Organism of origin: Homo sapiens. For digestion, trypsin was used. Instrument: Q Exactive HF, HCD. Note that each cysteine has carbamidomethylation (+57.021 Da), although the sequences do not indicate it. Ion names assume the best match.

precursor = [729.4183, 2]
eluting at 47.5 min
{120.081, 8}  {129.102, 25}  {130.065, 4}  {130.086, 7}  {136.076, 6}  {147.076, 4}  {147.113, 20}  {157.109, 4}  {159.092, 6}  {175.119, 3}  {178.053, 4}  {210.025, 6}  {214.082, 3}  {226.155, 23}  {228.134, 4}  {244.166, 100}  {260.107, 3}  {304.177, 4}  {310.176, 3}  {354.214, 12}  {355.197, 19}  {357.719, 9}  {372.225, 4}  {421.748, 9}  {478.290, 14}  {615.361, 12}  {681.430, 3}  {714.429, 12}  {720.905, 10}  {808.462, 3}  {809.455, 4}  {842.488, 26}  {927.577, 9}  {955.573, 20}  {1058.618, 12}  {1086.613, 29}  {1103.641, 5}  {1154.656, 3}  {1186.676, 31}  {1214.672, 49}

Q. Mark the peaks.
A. y2+ at 244.166, b10+ at 1214.672, a10+ at 1186.676, b9+ at 1086.613, b7+ at 842.488, y1-H2O+ at 129.102, y2-H2O+ at 226.155, y1+ at 147.113, b8+ at 955.573, y3-NH3+ at 355.197, b8++ at 478.290, y3-H2O+ at 354.214, b6+ at 714.429, b5+ at 615.361, a9+ at 1058.618, prec-NH3++ at 720.905, b7++ at 421.748, a8+ at 927.577, b6++ at 357.719, immonium F at 120.081, y1-NH3+ at 130.086, b2+ at 304.177, int(VQ) at 228.134, y3+ at 372.225, int(MQ) at 260.107, y10+ at 1154.656

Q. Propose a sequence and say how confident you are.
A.
#1 RFPTLVQLMQPK | firm

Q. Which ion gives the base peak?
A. Assignment for m/z 244.166: y2+, i.e. the last 2 residues (PK), charge 1+.

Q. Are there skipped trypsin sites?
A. Missed cleavage count: 1; located after R1.